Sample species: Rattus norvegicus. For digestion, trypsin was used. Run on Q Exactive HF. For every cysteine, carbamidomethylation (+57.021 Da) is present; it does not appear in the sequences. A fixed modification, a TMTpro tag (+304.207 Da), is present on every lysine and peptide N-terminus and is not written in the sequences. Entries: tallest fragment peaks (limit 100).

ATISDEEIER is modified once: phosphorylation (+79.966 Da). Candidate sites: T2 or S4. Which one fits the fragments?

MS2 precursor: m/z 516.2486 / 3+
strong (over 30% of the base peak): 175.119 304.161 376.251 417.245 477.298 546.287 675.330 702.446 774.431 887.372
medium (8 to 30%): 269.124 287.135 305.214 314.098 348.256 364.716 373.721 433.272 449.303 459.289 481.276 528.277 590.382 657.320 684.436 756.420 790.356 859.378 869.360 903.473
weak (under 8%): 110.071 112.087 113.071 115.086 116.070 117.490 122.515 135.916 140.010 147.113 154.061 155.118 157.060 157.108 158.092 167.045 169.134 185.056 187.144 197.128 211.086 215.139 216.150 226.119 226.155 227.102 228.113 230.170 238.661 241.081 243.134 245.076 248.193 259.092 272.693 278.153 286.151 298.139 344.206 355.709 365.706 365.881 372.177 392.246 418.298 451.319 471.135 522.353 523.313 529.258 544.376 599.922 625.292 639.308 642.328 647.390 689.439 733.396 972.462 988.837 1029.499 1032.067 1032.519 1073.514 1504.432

site: S4 | peptide: ATIS[Phospho]DEEIER. A modification at S4 accounts for b2 at 477.298 and b3 at 590.382, whereas one at T2 does not.

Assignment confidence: 99%
Annotated peaks: 112.087 (imm(R-NH3)); 157.108 (y1-H2O); 158.092 (y1-NH3); 175.119 (y1); 187.144 (internal TI-CO); 197.128 (internal TI-H2O); 215.139 (internal TI); 241.081 (internal EE-H2O); 243.134 (internal EI); 245.076 (internal DE); 259.092 (internal EE); 286.151 (y2-H2O); 287.135 (y2-NH3); 304.161 (y2); 305.214 (intact tag); 348.256 (a1); 372.177 (internal EEI); 376.251 (b1); 417.245 (y3); 449.303 (a2); 459.289 (b2-H2O); 477.298 (b2); 528.277 (y4-H2O); 529.258 (y4-NH3); 546.287 (y4); 590.382 (b3); 657.320 (y5-H2O); 675.330 (y5); 774.431 (b5-H3PO4); 790.356 (y6); 859.378 (y7-H3PO4); 903.473 (b6-H3PO4); 972.462 (y8-H3PO4); 1032.519 (b7-H3PO4); 1073.514 (y9-H3PO4)